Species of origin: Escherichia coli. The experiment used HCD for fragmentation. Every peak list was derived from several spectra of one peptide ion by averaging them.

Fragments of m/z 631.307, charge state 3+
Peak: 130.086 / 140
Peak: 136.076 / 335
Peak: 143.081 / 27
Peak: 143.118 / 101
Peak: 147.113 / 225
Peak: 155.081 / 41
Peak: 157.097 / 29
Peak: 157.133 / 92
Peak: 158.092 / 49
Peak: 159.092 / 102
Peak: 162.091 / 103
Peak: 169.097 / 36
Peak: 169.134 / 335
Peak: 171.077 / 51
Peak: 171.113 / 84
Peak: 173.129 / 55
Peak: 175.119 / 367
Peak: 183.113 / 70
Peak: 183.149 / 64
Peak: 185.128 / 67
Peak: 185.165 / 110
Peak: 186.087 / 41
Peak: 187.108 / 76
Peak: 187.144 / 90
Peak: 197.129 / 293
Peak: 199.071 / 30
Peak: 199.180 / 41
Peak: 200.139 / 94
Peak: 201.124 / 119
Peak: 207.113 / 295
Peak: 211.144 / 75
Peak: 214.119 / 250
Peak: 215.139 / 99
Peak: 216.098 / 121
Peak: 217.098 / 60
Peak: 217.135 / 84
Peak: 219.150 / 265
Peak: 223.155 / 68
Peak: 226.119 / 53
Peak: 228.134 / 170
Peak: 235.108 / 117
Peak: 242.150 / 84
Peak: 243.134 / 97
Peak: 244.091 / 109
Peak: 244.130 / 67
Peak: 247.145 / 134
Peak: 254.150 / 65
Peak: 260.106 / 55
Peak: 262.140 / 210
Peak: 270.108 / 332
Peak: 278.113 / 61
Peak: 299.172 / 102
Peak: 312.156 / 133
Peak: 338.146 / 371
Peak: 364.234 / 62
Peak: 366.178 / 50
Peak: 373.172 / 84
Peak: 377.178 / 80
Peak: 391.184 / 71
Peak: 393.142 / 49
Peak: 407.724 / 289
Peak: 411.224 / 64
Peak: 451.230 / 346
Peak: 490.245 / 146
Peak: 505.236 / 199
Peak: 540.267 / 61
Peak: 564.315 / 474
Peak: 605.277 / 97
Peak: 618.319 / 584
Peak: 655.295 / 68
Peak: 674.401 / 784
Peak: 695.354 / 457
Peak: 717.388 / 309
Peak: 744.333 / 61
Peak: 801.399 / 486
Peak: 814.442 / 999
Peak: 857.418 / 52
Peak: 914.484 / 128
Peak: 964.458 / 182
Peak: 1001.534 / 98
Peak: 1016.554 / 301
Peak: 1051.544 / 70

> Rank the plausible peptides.
FSTNYDLHLPVDVEDK (prob. 0.99)

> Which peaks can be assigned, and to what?
| m/z | ion |
|---|---|
| 130.086 | y1-NH3 |
| 136.076 | imm Y |
| 147.113 | y1 |
| 207.113 | a2 |
| 217.098 | b2-H2O |
| 235.108 | b2 |
| 244.130 | y2-H2O |
| 262.140 | y2 |
| 373.172 | y3-H2O |
| 391.184 | y3 |
| 605.277 | y5 |
| 801.399 | y7 |
| 914.484 | y8 |
| 1051.544 | y9 |

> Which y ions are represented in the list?
y1, y2, y3, y5, y7, y8 and y9.